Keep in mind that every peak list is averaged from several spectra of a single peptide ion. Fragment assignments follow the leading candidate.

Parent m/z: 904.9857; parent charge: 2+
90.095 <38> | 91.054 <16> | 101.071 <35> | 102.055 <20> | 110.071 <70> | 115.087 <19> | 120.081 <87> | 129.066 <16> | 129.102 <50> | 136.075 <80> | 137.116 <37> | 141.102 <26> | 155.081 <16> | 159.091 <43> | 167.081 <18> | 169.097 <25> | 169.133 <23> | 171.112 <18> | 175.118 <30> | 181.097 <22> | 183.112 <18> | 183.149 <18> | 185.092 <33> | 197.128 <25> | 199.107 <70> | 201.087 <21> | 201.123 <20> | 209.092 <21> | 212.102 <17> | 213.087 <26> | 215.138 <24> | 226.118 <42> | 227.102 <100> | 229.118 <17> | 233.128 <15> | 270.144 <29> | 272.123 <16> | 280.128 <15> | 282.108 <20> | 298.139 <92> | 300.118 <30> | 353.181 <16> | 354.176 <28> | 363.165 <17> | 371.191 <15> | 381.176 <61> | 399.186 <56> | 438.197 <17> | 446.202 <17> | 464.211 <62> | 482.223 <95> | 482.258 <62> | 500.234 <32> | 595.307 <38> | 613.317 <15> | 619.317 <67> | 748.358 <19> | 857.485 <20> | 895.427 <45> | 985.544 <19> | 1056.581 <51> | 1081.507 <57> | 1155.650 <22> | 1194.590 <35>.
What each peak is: 857.485 -> y8, 985.544 -> y9 +Q, 1056.581 -> y10 +A, 1155.650 -> y11 +V, 101.071 -> immonium Q, 120.081 -> immonium F
Peptide: GGVSPQQVAQAIAFAQAR[Label:13C(6)15N(4)] (low)

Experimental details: Taxonomy: Escherichia coli. Peptide fragmentation: HCD.